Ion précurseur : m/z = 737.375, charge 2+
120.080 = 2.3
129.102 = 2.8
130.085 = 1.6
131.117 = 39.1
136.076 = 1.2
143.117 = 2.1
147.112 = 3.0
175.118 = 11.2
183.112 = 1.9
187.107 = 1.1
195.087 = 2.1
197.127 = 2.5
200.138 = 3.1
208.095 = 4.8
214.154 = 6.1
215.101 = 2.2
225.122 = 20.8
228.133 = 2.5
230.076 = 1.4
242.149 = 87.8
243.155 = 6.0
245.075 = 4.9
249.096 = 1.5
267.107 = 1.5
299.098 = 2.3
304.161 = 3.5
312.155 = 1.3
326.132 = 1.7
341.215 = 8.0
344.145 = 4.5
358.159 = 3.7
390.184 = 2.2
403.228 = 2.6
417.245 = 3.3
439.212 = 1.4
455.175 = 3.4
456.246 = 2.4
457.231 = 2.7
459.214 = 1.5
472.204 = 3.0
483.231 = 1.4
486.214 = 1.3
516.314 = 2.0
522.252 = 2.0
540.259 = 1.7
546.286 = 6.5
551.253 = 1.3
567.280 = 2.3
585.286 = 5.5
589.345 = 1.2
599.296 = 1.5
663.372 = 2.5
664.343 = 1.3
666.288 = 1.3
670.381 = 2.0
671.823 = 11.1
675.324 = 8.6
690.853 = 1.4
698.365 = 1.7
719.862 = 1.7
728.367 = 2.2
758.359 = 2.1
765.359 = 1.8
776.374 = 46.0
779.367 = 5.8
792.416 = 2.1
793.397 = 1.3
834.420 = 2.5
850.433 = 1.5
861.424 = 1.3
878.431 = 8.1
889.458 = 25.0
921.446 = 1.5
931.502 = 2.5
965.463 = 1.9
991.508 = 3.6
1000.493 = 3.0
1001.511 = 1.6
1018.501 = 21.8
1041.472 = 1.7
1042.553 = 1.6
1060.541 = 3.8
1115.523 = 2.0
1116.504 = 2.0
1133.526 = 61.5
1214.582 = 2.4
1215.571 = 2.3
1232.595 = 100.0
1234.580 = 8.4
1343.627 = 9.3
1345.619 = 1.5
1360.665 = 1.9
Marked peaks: 175.118: y1, 304.161: y2, 417.245: y3, 546.286: y4, 675.324: y5, 776.374: y6, 889.458: y7, 1018.501: y8, 1133.526: y9, 1232.595: y10, 1360.665: y11, 242.149: b2, 341.215: b3, 456.246: b4, 585.286: b5, 698.365: b6, 758.359: y6-H2O, 1000.493: y8-H2O, 1115.523: y9-H2O, 1116.504: y9-NH3, 1214.582: y10-H2O, 1215.571: y10-NH3, 1343.627: y11-NH3, 671.823: y11-H2O++, 225.122: b2-NH3, 439.212: b4-NH3, 214.154: a2, 728.367: precursor-H2O++, 187.107: internal VD-CO, 200.138: internal QV-CO, 215.101: internal VD, 228.133: internal QV, 245.075: internal DE, 326.132: internal VDE-H2O, 344.145: internal VDE, 358.159: internal DEI, 472.204: internal QVDE
Top candidate: LQVDEITEEIER (99%)
Modified residues: none; Theoretical neutral mass: 1472.7359 Da; Explained intensity: 74%; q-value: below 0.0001; Observed mass: 1472.735 Da; Order not shown by the fragments: none

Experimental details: organism=Caenorhabditis elegans. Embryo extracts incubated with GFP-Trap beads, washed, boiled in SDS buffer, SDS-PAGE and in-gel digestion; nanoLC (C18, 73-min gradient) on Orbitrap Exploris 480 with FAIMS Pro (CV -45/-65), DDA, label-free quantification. Recorded for this sample: material: embryos; treatment: heat stress (26 °C); extract: GFP-Trap immunoprecipitation. Proteolysis was carried out with trypsin. Mass spectrometer Orbitrap Exploris 480, fragmentation HCD.